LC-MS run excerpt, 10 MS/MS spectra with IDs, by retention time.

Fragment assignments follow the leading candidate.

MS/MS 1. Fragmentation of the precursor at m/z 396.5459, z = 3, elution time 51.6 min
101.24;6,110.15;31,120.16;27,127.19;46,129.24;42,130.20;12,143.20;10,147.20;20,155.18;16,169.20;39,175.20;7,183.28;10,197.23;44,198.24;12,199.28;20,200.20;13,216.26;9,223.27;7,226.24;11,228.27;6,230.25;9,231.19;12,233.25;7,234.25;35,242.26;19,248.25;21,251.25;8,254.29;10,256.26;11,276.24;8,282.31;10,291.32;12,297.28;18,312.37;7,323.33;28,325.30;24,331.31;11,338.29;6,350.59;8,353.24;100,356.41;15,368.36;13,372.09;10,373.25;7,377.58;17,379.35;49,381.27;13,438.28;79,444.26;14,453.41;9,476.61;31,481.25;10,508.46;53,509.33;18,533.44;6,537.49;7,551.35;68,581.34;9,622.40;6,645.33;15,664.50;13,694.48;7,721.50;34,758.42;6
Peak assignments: 110.15 (immonium H), 120.16 (immonium F), 127.19 (a2), 129.24 (y1-H2O), 147.20 (y1), 155.18 (b2), 230.25 (y2-H2O), 231.19 (y2-NH3), 248.25 (y2), 323.33 (y5²⁺), 453.41 (y7²⁺), 508.46 (y4), 509.33 (y4+i), 645.33 (y5), 758.42 (y6)
Putative peptide: GPQFLHIM(+15.99)TK, high
PTMs: oxidation on M8
Calculated monoisotopic mass: 1186.6169 Da
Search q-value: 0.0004

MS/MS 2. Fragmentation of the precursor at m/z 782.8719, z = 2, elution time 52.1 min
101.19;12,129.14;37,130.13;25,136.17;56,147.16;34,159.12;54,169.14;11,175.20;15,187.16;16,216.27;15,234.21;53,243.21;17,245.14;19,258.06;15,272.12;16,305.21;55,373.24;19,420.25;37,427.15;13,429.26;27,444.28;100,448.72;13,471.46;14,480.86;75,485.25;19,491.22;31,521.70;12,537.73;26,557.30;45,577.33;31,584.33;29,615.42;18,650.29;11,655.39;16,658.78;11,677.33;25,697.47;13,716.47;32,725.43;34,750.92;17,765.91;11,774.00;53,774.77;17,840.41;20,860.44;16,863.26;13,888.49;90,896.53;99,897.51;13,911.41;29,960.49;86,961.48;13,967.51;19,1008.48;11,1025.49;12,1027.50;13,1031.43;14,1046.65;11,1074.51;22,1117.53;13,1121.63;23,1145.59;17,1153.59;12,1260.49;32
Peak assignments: 129.14 (a1), 136.17 (immonium Y), 147.16 (y1), 159.12 (immonium W), 234.21 (y2), 272.12 (b2), 305.21 (y3), 420.25 (y4), 427.15 (b4-NH3), 444.28 (b4), 491.22 (y5), 557.30 (b5), 677.33 (y6), 725.43 (b7), 774.00 (p-H2O²⁺), 840.41 (y7), 860.44 (a8), 888.49 (b8), 911.41 (y8), 1008.48 (y9), 1074.51 (b9), 1121.63 (y10), 1145.59 (b10), 1260.49 (b11)
Putative peptide: RDGDLPAYWADASK, high
PTMs: none
Calculated monoisotopic mass: 1563.7318 Da
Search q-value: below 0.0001

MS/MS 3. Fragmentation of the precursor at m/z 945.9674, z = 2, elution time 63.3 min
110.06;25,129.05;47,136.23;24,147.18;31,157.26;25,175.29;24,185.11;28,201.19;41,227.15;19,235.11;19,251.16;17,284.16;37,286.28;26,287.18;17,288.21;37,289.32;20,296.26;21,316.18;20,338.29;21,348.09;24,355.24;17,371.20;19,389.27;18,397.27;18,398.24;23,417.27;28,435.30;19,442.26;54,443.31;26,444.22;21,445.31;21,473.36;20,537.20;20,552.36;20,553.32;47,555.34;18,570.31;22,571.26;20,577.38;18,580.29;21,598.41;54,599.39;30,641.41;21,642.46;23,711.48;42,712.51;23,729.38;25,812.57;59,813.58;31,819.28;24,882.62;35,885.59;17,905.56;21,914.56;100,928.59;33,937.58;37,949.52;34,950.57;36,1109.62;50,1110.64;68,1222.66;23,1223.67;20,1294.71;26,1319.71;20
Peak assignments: 110.06 (immonium H), 136.23 (immonium Y), 201.19 (b2), 286.28 (y3), 348.09 (b3), 417.27 (b4-H2O), 435.30 (b4), 442.26 (y4), 555.34 (y10²⁺), 570.31 (a5), 580.29 (b5-H2O or y6-H2O), 598.41 (y6), 641.41 (a6), 711.48 (y7), 712.51 (y7+i), 812.57 (y8), 813.58 (y8+i), 949.52 (y9), 1109.62 (y10), 1222.66 (y11), 1223.67 (y11+i)
Putative peptide: AEM(+15.99)SYAIC(+57.02)HTLGVRPGL, high
PTMs: oxidation on M3 and carbamidomethylation on C8
Calculated monoisotopic mass: 1889.9128 Da
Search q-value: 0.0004

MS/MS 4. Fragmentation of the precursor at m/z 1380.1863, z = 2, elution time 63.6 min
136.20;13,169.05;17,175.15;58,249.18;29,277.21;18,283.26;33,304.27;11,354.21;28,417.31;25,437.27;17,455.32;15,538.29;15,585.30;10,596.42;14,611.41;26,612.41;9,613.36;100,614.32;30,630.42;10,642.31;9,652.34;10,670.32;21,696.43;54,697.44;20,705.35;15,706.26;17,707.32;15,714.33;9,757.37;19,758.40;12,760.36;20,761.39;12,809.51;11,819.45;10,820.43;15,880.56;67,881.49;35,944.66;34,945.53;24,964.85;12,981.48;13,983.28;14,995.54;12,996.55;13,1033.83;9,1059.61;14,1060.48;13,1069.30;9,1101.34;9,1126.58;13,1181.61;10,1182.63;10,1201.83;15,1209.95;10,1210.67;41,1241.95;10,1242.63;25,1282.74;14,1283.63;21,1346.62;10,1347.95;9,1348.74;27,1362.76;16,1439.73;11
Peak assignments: 136.20 (immonium Y), 175.15 (y1), 249.18 (a2), 277.21 (b2), 304.27 (y2), 417.31 (y3), 596.42 (y5-NH3), 613.36 (y5), 614.32 (y5+i), 630.42 (b6), 714.33 (b7-NH3), 760.36 (y6), 761.39 (y6+i), 820.43 (y15²⁺), 944.66 (y8), 945.53 (y8+i), 1059.61 (y9), 1101.34 (y21²⁺), 1346.62 (y12)
Putative peptide: LYPANATTNSSHGVTSVDAIM(+15.99)PVLER, high
PTMs: oxidation on M21
Calculated monoisotopic mass: 2758.3596 Da
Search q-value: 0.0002

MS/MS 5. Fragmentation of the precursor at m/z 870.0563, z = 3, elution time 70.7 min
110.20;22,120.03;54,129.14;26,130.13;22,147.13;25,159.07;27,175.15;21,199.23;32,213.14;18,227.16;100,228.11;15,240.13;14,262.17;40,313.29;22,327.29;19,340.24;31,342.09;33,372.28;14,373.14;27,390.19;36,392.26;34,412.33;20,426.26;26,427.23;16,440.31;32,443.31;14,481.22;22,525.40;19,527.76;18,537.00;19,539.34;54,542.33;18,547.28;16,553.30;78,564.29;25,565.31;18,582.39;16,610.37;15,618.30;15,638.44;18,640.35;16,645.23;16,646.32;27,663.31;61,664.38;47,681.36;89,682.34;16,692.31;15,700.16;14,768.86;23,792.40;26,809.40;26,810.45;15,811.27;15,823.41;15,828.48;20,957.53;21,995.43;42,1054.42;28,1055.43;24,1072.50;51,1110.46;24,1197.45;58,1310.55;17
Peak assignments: 110.20 (immonium H), 120.03 (immonium F), 129.14 (y1-H2O), 147.13 (y1), 159.07 (immonium W), 262.17 (y2), 372.28 (y3-H2O), 390.19 (y3), 392.26 (b4-H2O), 481.22 (b5), 537.00 (b10²⁺), 553.30 (y4), 564.29 (b6-H2O), 582.39 (b6), 663.31 (b7-H2O or y5-H2O), 681.36 (y5 or b7), 768.86 (y12²⁺), 792.40 (y6-NH3), 809.40 (y6), 828.48 (b8), 957.53 (b9), 995.43 (y7), 1054.42 (b10-H2O), 1072.50 (b10), 1110.46 (y8), 1197.45 (y9), 1310.55 (y10)
Putative peptide: QGHSATVFEDPELSDWQQYQDK, high
PTMs: none
Calculated monoisotopic mass: 2607.1514 Da
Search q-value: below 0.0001

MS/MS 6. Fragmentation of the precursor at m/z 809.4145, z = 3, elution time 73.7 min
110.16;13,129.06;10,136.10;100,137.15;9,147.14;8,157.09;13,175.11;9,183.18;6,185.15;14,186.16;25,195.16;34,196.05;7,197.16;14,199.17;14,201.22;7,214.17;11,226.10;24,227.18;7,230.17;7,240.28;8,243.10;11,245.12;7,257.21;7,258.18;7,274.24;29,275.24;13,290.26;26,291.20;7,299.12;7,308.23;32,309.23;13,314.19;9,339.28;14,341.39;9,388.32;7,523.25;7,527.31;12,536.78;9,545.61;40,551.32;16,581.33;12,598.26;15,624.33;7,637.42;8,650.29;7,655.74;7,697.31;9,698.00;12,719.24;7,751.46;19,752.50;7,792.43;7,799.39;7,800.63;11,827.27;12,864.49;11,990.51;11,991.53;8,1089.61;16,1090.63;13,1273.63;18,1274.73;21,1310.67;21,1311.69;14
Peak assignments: 129.06 (y1-H2O), 136.10 (immonium Y), 147.14 (y1), 186.16 (a2), 197.16 (b2-NH3), 214.17 (b2), 257.21 (y2-H2O), 258.18 (y2-NH3), 388.32 (y3), 527.31 (b5), 545.61 (y9²⁺), 551.32 (y4), 581.33 (b6-NH3), 598.26 (b6), 637.42 (y11²⁺), 650.29 (y5), 751.46 (y6), 752.50 (y6+i), 799.39 (a8), 800.63 (y13²⁺), 827.27 (b8), 864.49 (y7), 990.51 (b9), 991.53 (b9+i), 1089.61 (y9), 1090.63 (y9+i), 1273.63 (y11)
Putative peptide: NVNQAATQYYPSPQITVYLQK, high
PTMs: none
Calculated monoisotopic mass: 2425.2278 Da
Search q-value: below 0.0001

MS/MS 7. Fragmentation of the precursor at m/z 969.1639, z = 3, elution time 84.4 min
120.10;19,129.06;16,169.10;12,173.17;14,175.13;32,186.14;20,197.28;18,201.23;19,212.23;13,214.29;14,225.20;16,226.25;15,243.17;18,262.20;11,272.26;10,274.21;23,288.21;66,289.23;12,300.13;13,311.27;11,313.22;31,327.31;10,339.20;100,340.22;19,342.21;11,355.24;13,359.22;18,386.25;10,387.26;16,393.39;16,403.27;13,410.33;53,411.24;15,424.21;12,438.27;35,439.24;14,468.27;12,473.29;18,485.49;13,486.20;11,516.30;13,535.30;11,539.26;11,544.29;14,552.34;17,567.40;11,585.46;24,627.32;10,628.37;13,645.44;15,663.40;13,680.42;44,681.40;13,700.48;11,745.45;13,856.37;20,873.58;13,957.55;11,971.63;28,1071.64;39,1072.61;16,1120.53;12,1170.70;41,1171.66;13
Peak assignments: 120.10 (immonium F), 175.13 (y1), 225.20 (b2), 288.21 (y2), 311.27 (a3), 339.20 (b3), 386.25 (y3-NH3), 403.27 (y3), 410.33 (a4), 438.27 (b4), 439.24 (b4+i), 516.30 (y4), 535.30 (b5-NH3), 552.34 (b5), 680.42 (b6), 681.40 (b6+i), 745.45 (y6), 873.58 (y7), 957.55 (y18²⁺), 1071.64 (y9), 1072.61 (y9+i), 1170.70 (y10), 1171.66 (y10+i)
Putative peptide: (-17.03)-QLNVNQPNTPFGGGQTVVTPQTQIDLR, high
PTMs: cyclisation to pyroglutamate on the N-terminus
Calculated monoisotopic mass: 2904.4730 Da
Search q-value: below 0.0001

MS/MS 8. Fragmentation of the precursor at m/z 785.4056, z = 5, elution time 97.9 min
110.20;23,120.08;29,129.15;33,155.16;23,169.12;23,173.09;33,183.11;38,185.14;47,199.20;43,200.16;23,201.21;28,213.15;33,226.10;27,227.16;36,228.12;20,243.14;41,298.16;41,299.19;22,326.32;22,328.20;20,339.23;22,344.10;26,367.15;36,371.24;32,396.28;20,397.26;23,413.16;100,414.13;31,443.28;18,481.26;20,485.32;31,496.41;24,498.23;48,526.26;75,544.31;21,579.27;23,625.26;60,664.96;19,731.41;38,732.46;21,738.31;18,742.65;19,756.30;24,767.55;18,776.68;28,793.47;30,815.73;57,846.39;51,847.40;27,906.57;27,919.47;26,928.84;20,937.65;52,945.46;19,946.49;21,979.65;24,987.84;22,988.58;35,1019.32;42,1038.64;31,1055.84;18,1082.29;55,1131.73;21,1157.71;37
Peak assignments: 110.20 (immonium H), 120.08 (immonium F), 129.15 (y1-H2O), 173.09 (a2), 183.11 (b2-H2O), 201.21 (b2), 243.14 (y4²⁺), 298.16 (b3-H2O), 371.24 (y3), 413.16 (b4-H2O), 414.13 (b4-H2O+i), 485.32 (y4), 526.26 (b5-H2O), 544.31 (b5), 625.26 (b6-H2O), 731.41 (y6), 732.46 (y6+i), 738.31 (b7-H2O), 756.30 (b7), 815.73 (y14²⁺), 846.39 (y7), 847.40 (y7+i), 937.65 (y16²⁺), 945.46 (y8), 1019.32 (y28³⁺), 1038.64 (y18²⁺), 1082.29 (y19²⁺), 1131.73 (y20²⁺)
Putative peptide: EADDLVLIALNKPVGIVSTTEDGERDNIVDFVNHSK, fairly high
PTMs: none
Calculated monoisotopic mass: 3921.9960 Da
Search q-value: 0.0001

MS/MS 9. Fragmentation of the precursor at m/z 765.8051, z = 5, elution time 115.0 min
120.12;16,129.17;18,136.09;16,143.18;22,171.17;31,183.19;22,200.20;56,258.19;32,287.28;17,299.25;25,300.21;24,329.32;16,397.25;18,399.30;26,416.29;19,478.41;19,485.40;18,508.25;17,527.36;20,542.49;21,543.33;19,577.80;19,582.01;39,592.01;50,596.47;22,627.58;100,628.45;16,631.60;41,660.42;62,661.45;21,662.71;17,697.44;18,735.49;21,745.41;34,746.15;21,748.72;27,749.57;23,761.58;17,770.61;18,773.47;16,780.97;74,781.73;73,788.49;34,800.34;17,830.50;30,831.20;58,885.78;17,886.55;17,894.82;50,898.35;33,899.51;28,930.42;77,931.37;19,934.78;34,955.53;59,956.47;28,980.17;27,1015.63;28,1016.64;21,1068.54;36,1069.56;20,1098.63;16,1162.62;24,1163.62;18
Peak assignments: 120.12 (immonium F), 129.17 (y1-H2O), 136.09 (immonium Y), 143.18 (a2), 171.17 (b2), 478.41 (b9²⁺), 582.01 (y11²⁺), 592.01 (b11²⁺), 627.58 (b12²⁺), 631.60 (y12²⁺), 660.42 (y6), 661.45 (y6+i), 735.49 (b7), 745.41 (y14²⁺), 770.61 (b15²⁺), 780.97 (y15²⁺), 788.49 (y7), 830.50 (y16²⁺), 894.82 (y17²⁺), 898.35 (b8), 930.42 (y18²⁺), 934.78 (b18²⁺), 955.53 (b9), 956.47 (b9+i), 1015.63 (y10), 1016.64 (y10+i), 1068.54 (b10), 1069.56 (b10+i), 1162.62 (y11), 1163.62 (y11+i)
Putative peptide: VAALHDQYGINAAQSAQEVAQVADIVFGAVKPGIM(+15.99)VK, high
PTMs: oxidation on M35
Calculated monoisotopic mass: 3823.9931 Da
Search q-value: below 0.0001

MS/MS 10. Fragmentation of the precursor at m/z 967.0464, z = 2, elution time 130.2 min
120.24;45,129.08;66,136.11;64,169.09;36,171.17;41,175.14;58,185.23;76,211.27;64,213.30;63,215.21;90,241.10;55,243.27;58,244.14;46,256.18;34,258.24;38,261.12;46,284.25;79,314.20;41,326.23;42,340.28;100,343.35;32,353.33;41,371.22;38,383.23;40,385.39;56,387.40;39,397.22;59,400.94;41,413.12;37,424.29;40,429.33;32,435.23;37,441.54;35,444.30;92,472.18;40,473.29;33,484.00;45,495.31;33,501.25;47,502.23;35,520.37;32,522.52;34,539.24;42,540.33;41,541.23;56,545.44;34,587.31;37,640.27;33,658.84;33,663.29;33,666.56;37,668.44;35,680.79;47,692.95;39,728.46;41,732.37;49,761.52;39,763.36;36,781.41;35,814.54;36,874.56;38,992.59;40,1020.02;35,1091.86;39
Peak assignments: 120.24 (immonium F), 129.08 (y1-H2O), 215.21 (b2), 261.12 (y2), 472.18 (b5), 541.23 (b6-H2O), 732.37 (y7)
Putative peptide: LTEGASILGLFVMGALVNK, fairly high
PTMs: none
Calculated monoisotopic mass: 1932.0754 Da
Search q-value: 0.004

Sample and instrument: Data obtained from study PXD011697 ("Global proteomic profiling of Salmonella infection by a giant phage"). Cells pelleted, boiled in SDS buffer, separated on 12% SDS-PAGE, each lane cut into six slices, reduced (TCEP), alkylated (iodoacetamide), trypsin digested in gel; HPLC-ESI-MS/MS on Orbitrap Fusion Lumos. Protease: trypsin. The mass spectrometer was Orbitrap Fusion Lumos. Fragment masses are of low resolution, good to about 0.5 m/z.